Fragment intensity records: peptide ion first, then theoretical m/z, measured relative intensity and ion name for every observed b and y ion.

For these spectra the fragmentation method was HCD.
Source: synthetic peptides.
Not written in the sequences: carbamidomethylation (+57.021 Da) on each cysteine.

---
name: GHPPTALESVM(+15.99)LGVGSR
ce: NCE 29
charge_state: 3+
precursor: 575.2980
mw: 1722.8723
peak_mz: [175.119, 195.088, 319.172, 337.685, 368.195, 402.206, 417.729, 418.241, 445.722, 461.245, 475.262, 495.256, 525.766, 561.278, 568.774, 588.346, 625.316, 668.350, 674.362, 703.361, 735.382, 765.403, 775.388, 803.405, 834.450, 890.437, 921.482, 989.505, 1050.525, 1136.541]
I: [0.135, 0.243, 0.216, 0.027, 0.189, 0.027, 0.081, 0.189, 0.081, 0.041, 1.000, 0.068, 0.027, 0.176, 0.081, 0.648, 0.041, 0.027, 0.162, 0.041, 0.689, 0.122, 0.054, 0.230, 0.081, 0.230, 0.108, 0.122, 0.041, 0.068]
assignment: ["y1", "b2", "y3", "b7²⁺", "y7²⁺", "b8²⁺", "y8²⁺", "y4", "b9²⁺", "y9²⁺", "y5", "b10²⁺", "y10²⁺", "b6", "b11²⁺", "y6", "b12²⁺", "y13²⁺", "b7", "b14²⁺", "y7", "y15²⁺", "b16²⁺", "b8", "y8", "b9", "y9", "b10", "y10", "b11"]

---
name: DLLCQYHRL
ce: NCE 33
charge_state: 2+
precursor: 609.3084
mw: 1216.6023
peak_mz: [132.102, 229.118, 288.203, 342.202, 425.262, 438.711, 495.253, 502.233, 543.761, 551.795, 588.325, 630.292, 716.384, 793.355, 876.414, 930.414, 989.499]
I: [0.030, 0.970, 0.388, 0.239, 0.418, 0.567, 0.507, 0.045, 0.090, 0.104, 0.433, 0.030, 0.507, 0.015, 1.000, 0.030, 0.388]
assignment: ["y1", "b2", "y2", "b3", "y3", "y6²⁺", "y7²⁺", "b4", "b8²⁺", "y8²⁺", "y4", "b5", "y5", "b6", "y6", "b7", "y7"]

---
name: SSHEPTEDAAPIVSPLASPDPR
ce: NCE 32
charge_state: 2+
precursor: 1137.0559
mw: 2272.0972
peak_mz: [175.119, 272.172, 312.130, 441.173, 484.251, 538.226, 571.283, 639.273, 642.321, 768.316, 852.457, 883.343, 939.489, 954.380, 1025.417, 1038.558, 1050.000, 1235.554, 1248.695, 1319.732, 1334.622, 1390.769, 1421.654, 1505.796, 1832.939]
I: [0.060, 1.000, 0.260, 0.360, 0.010, 0.010, 0.020, 0.010, 0.010, 0.020, 0.060, 0.040, 0.070, 0.070, 0.120, 0.030, 0.010, 0.020, 0.240, 0.060, 0.020, 0.060, 0.010, 0.040, 0.130]
assignment: ["y1", "y2", "b3", "b4", "y4", "b5", "y5", "b6", "y6", "b7", "y8", "b8", "y9", "b9", "b10", "y10", "b21²⁺", "b12", "y12", "y13", "b13", "y14", "b14", "y15", "y18"]

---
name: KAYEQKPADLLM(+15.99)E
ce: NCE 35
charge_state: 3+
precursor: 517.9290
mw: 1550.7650
peak_mz: [148.060, 200.139, 295.096, 363.203, 408.180, 423.229, 458.748, 492.245, 516.261, 572.803, 620.304, 629.346, 748.399, 845.452, 916.489, 1031.516, 1144.600]
I: [0.734, 0.133, 0.667, 0.178, 0.022, 0.033, 0.122, 0.178, 0.544, 1.000, 0.244, 0.311, 0.278, 0.011, 0.067, 0.089, 0.056]
assignment: ["y1", "b2", "y2", "b3", "y3", "b7²⁺", "b8²⁺", "b4", "b9²⁺", "b10²⁺", "b5", "b11²⁺", "b6", "b7", "b8", "b9", "b10"]

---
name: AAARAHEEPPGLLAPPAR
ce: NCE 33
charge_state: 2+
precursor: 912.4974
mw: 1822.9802
peak_mz: [143.081, 175.119, 343.209, 370.220, 440.262, 441.257, 467.230, 494.801, 511.299, 544.268, 578.316, 600.810, 624.383, 657.352, 692.373, 692.870, 707.358, 741.397, 836.401, 841.460, 891.541, 933.454, 988.594, 1087.528, 1117.636, 1200.612, 1246.679, 1313.696, 1383.738, 1384.733, 1454.775]
I: [0.040, 0.360, 0.040, 0.190, 0.380, 0.100, 0.050, 0.040, 0.080, 0.140, 0.080, 0.130, 0.030, 0.040, 0.050, 0.050, 0.240, 0.050, 0.710, 0.020, 0.070, 0.030, 1.000, 0.030, 0.200, 0.050, 0.110, 0.060, 0.060, 0.280, 0.100]
assignment: ["b2", "y1", "y3", "b4", "y4", "b5", "b9²⁺", "y10²⁺", "y5", "b11²⁺", "b6", "b12²⁺", "y6", "b13²⁺", "y13²⁺", "b14²⁺", "b7", "b15²⁺", "b8", "y16²⁺", "y9", "b9", "y10", "b11", "y11", "b12", "y12", "b13", "y13", "b14", "y14"]

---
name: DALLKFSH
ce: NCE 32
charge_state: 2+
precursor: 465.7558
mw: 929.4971
peak_mz: [156.077, 187.071, 243.109, 259.640, 300.155, 316.182, 372.724, 390.177, 408.242, 413.239, 518.272, 631.356, 688.403, 744.440, 775.435]
I: [1.000, 0.800, 0.760, 0.040, 0.660, 0.180, 0.430, 0.740, 0.240, 0.100, 0.870, 0.760, 0.050, 0.210, 0.050]
assignment: ["y1", "b2", "y2", "y4²⁺", "b3", "y5²⁺", "y6²⁺", "y3", "y7²⁺", "b4", "y4", "y5", "b6", "y6", "b7"]

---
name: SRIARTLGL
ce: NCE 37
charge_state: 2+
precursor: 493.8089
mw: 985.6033
peak_mz: [132.102, 189.123, 244.140, 292.685, 343.209, 357.224, 399.751, 428.262, 450.293, 559.356, 630.393, 743.477]
I: [0.642, 0.558, 0.242, 0.274, 0.095, 0.105, 0.074, 0.316, 0.042, 0.116, 1.000, 0.979]
assignment: ["y1", "y2", "b2", "b5²⁺", "b6²⁺", "b3", "b7²⁺", "b4", "y8²⁺", "y5", "y6", "y7"]